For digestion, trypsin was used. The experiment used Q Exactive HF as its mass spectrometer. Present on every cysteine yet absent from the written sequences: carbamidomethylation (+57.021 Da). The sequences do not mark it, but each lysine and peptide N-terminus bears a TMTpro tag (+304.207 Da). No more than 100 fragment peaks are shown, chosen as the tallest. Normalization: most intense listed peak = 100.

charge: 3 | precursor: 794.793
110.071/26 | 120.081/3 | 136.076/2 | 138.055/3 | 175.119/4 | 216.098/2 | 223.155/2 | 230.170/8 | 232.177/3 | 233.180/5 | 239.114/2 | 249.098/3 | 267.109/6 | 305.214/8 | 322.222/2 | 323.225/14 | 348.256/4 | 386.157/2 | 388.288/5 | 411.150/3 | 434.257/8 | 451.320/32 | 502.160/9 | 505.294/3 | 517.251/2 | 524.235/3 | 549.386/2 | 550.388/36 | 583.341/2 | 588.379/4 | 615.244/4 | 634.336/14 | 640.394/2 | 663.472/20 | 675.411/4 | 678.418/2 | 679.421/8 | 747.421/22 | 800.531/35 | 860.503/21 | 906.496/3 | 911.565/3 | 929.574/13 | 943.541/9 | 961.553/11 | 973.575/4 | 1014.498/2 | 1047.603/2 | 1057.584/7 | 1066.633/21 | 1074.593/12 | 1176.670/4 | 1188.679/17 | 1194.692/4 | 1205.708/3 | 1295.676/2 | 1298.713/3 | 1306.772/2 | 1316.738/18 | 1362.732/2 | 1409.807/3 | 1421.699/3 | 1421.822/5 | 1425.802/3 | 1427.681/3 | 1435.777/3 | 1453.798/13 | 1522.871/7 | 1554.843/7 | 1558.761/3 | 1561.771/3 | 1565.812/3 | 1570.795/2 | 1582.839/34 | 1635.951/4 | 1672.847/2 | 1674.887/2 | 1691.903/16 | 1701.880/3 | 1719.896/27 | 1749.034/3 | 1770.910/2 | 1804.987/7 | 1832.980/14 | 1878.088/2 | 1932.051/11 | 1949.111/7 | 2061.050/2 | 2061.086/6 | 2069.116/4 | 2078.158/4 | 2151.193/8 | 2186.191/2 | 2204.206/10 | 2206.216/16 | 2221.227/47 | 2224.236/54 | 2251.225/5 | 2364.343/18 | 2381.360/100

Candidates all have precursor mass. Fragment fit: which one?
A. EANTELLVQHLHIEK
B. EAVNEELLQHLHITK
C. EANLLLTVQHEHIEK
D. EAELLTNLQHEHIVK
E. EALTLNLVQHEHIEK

Select D (EAELLTNLQHEHIVK).

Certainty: secure
Peak labels: imm H at 110.071, int TN at 216.098, int HE-CO at 239.114, int HE-H2O at 249.098, int HE at 267.109, tag ion at 305.214, b1 at 434.257, y1 at 451.320, b2 at 505.294, int HEHI at 517.251, y2 at 550.388, b3 at 634.336, y3 at 663.472, b4 at 747.421, y4 at 800.531, b5 at 860.503, y5-H2O at 911.565, y5 at 929.574, b6-H2O at 943.541, b6 at 961.553, b7-H2O at 1057.584, y6 at 1066.633, y7-H2O at 1176.670, b8 at 1188.679, y7 at 1194.692, b9 at 1316.738, y9 at 1421.822, a10 at 1425.802, b10-H2O at 1435.777, b10 at 1453.798, y10 at 1522.871, a11 at 1554.843, b11-NH3 at 1565.812, b11 at 1582.839, y11 at 1635.951, a12 at 1691.903, b12-H2O at 1701.880, b12 at 1719.896, y12 at 1749.034, a13 at 1804.987, b13 at 1832.980, y13 at 1878.088, b14 at 1932.051, y14 at 1949.111